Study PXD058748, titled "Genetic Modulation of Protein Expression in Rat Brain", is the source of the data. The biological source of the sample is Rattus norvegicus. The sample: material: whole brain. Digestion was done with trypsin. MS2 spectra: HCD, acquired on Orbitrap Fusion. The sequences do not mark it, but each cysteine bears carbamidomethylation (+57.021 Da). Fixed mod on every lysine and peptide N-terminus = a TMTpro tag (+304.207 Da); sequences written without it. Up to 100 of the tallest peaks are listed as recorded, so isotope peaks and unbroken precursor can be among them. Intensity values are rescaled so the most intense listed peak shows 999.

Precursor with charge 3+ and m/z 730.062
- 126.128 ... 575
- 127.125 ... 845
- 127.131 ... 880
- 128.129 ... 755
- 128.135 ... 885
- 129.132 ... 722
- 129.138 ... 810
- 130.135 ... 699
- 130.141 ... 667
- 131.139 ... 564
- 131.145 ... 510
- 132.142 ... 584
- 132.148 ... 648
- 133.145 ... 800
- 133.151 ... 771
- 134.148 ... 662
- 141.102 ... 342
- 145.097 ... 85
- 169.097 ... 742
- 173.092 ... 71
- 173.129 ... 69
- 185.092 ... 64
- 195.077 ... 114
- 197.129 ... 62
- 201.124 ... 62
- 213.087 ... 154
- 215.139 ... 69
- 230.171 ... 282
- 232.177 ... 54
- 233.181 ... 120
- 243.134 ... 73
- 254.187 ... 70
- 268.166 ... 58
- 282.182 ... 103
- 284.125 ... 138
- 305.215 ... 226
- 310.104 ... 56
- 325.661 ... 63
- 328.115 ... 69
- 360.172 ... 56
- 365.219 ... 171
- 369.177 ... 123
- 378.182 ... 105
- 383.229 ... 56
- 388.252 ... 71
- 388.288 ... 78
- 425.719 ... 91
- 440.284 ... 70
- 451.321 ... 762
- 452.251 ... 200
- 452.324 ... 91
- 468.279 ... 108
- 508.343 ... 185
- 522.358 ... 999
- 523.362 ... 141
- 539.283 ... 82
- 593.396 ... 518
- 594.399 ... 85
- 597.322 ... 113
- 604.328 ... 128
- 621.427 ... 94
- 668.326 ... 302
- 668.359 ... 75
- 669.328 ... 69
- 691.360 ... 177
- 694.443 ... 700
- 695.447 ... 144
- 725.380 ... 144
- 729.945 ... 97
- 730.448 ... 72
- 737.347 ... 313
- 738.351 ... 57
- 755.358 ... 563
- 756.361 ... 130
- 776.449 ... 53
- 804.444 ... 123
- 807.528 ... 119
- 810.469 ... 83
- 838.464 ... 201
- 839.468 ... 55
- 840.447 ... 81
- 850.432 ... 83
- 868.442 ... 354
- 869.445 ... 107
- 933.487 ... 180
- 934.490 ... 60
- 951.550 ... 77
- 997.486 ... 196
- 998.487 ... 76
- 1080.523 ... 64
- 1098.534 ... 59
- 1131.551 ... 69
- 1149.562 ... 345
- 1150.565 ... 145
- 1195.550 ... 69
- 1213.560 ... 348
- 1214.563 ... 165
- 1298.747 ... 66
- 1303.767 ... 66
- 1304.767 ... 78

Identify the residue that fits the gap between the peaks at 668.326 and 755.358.
Observed 87.032, residue mass 87.032, matched to serine (S).

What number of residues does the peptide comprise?
Peptide length = 15 residues.

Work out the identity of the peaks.
y1 +K: 451.321
y2 +A: 522.358
y3 +A: 593.396
y4 +T: 694.443
y5 +I: 807.528
b1 +M[Oxidation]: 452.251
b2 +S: 539.283
b3 +E: 668.326
b4 +S: 755.358
b5 +L: 868.442
b6 +E: 997.486
b7 +T: 1098.534
b8 +D: 1213.560
b3-CH4SO: 604.328
b4-CH4SO: 691.360
b4-H2O: 737.347
b5-CH4SO: 804.444
b5-H2O: 850.432
b6-CH4SO: 933.487
b7-H2O: 1080.523
b8-CH4SO: 1149.562
b8-H2O: 1195.550
a5: 840.447
internal PA-CO: 141.102
internal TA-CO: 145.097
internal PA: 169.097
internal TA: 173.092
internal SL-CO: 173.129
internal DP-CO: 185.092
internal IT-H2O: 197.129
internal SL: 201.124
internal DP: 213.087
internal IT: 215.139
internal LE: 243.134
internal PAI: 282.182
internal DPA: 284.125
internal PAIT: 383.229
whole tag: 305.215
reporter: 126.128
reporter: 127.125
reporter: 127.131
reporter: 128.129
reporter: 128.135
reporter: 129.132
reporter: 129.138
reporter: 130.135
reporter: 130.141
reporter: 131.139
reporter: 131.145
reporter: 132.142
reporter: 132.148
reporter: 133.145
reporter: 133.151
reporter: 134.148
y1 13C: 452.324
y2 13C: 523.362
y3 13C: 594.399
b3 13C: 669.328
y4 13C: 695.447
b4-H2O 13C: 738.351
b4 13C: 756.361
b5 13C: 869.445
b6-CH4SO 13C: 934.490
b6 13C: 998.487
b8-CH4SO 13C: 1150.565
b8 13C: 1214.563

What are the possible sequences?
M[Oxidation]SESLETDPAITAAK
Estimated confidence: 0.99

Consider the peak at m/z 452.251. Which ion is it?
The m/z 452.251 peak is b1, meaning the first residue (M), charge 1+.

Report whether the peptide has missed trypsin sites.
There are none.

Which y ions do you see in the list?
y1, y2, y3, y4 and y5.